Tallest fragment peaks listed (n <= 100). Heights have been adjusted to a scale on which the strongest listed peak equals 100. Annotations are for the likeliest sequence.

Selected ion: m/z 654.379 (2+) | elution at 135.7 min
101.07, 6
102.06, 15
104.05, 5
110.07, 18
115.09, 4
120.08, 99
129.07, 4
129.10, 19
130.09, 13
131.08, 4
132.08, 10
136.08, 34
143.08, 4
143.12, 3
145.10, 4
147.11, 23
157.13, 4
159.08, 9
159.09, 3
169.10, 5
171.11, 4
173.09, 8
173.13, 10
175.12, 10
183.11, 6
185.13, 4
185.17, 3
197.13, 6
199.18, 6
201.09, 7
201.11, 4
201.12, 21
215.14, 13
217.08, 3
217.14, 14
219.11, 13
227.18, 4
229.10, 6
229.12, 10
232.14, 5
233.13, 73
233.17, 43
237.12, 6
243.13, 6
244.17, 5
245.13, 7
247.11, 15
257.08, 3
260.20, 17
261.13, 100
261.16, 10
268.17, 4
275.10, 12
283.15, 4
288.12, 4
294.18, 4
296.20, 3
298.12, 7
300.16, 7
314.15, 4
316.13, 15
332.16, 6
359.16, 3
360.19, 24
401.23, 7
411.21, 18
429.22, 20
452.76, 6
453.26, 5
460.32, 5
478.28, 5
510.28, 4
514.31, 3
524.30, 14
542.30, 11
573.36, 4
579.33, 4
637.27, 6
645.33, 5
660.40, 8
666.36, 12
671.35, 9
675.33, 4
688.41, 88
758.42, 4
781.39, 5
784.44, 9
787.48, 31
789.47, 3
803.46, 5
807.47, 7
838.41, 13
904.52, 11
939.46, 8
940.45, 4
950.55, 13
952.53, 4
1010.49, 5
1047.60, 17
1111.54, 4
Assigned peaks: 147.11 y1, 260.20 y2, 460.32 y4, 688.41 y6, 787.48 y7, 950.55 y8, 1047.60 y9, 524.30 y9^2, 261.16 b2, 129.10 y1-H2O, 130.09 y1-NH3, 233.17 a2, 298.12 internal PMS-H2O, 316.13 internal PMS, 360.19 internal PYV, 429.22 internal PMSI, 542.30 internal PMSII, 675.33 internal PYVPMS, 104.05 imm(M), 120.08 imm(F), 136.08 imm(Y)
Match: LFPYVPMSIIK
Estimated confidence: very strong
Elemental formula: C65H102N12O14S
Calculated mass: 1306.7359 Da
Bonds covered: 7 of 10
Protein: Proline dehydrogenase (PUT1, A0A1D8PNH4)
Location: 106-116
Precursor neutral mass: 1306.743 Da
Residues the ladder does not order: L1-F2, P6-M7, S8-I9
Apparently also in the isolation window: TGEAFMIVTATGDSTFVGR, charge 3, m/z 653.99; its peaks: 159.08 b2, 175.12 y1, 232.14 y2, 288.12 b3, 359.16 b4, 478.28 y4, 579.33 y5, 637.27 b6, 666.36 y6, 781.39 y7, 838.41 y8, 939.46 y9, 1010.49 y10, 1111.54 y11

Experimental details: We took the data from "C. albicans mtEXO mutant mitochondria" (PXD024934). The biological source of the sample is Candida albicans. Sample conditions: material: isolated mitochondria; extract: FASP trypsin digest. Cleaved with trypsin. Which instrument and fragmentation? LTQ Orbitrap Elite and HCD.